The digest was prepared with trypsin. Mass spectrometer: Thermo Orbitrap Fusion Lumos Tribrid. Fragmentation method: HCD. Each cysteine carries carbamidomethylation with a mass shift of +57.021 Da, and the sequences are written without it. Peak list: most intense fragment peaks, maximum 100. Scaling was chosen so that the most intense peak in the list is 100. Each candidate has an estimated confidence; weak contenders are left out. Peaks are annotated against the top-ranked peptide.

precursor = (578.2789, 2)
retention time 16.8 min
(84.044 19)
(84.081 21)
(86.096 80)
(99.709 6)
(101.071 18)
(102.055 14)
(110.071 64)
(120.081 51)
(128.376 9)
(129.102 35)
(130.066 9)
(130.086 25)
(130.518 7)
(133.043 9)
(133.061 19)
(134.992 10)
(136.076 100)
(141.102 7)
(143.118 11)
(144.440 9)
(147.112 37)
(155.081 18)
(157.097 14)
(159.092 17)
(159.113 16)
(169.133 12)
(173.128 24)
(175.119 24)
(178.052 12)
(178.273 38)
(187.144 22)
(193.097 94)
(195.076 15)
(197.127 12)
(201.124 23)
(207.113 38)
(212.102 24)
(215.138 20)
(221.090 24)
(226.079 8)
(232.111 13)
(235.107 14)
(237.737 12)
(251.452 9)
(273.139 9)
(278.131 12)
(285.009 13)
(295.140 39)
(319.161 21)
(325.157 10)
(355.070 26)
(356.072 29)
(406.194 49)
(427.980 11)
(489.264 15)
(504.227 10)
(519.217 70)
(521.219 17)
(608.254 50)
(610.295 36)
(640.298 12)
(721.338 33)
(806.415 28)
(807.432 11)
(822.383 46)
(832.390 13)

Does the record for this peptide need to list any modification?
No modification to report.

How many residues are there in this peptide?
11 residues long.

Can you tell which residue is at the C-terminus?
Lysine, i.e. K.

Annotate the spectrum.
84.081 (immonium K-NH3), 86.096 (immonium L/I), 129.102 (y_1-H2O), 130.086 (y_1-NH3), 136.076 (immonium Y), 147.112 (y_1), 193.097 (a_2), 221.090 (b_2), 319.161 (y_3), 406.194 (y_4), 521.219 (y_5), 608.254 (y_6), 721.338 (y_7), 822.383 (y_8)

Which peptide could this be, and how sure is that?
1. GYLTLSDSGDK - 0.99

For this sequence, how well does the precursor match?
The error is -2.0 ppm, given a calculated m/z of 578.2800.

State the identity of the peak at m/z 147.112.
m/z 147.112 is assigned as y_1, that is, the last residue (K), charge 1+.

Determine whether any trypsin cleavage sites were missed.
No, none.